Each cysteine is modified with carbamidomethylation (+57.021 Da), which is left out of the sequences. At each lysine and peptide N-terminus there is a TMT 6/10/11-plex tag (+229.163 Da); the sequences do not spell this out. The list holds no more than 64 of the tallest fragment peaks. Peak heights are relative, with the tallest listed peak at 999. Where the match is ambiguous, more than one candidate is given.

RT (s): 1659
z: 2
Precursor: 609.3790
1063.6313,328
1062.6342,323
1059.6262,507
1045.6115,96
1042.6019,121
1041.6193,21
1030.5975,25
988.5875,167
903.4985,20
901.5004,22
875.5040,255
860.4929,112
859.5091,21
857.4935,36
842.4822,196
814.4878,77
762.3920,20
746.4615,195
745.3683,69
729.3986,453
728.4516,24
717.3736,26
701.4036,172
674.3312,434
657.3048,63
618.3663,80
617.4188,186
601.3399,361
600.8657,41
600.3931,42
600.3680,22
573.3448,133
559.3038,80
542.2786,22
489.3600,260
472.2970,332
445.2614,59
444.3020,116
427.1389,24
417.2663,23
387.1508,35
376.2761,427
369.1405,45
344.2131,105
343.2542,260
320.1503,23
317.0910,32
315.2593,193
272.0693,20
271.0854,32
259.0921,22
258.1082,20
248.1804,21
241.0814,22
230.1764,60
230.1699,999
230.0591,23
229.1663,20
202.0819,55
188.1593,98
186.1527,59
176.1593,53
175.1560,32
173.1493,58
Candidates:
  IEEAGLK (prob. 0.85)
  LEEAGIK (prob. 0.10)
Mods: only the fixed ones
Monoisotopic mass: 1216.7433 Da
Explained intensity: 59%
Annotation, taking the likeliest candidate: intact tag (230.1699) | b5 (729.3986) | y1 (376.2761) | b3 (601.3399) | b2 (472.2970) | y2 (489.3600) | b1 (343.2542) | y6 (875.5040) | b6 (842.4822) | y5 (746.4615) | a1 (315.2593) | y4 (617.4188) | a5 (701.4036) | a3 (573.3448) | a2 (444.3020) | a6 (814.4878) | y4-NH3 (600.3931) | parent-NH3^2 (600.8657) | y6-H2O (857.4935) | int(EEAG) (387.1508) | y5-H2O (728.4516) | int(EE) (259.0921) | parent-H2O^2 (600.3680) | int(EE-H2O) (241.0814) | int(EAG) (258.1082)

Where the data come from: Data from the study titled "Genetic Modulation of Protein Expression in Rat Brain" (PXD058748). The sample derives from Rattus norvegicus. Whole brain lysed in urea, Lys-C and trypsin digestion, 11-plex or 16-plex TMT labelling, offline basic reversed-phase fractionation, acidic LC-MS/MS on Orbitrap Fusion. Proteolysis was carried out with trypsin. The instrument in this experiment was Orbitrap Fusion; ions were fragmented by HCD.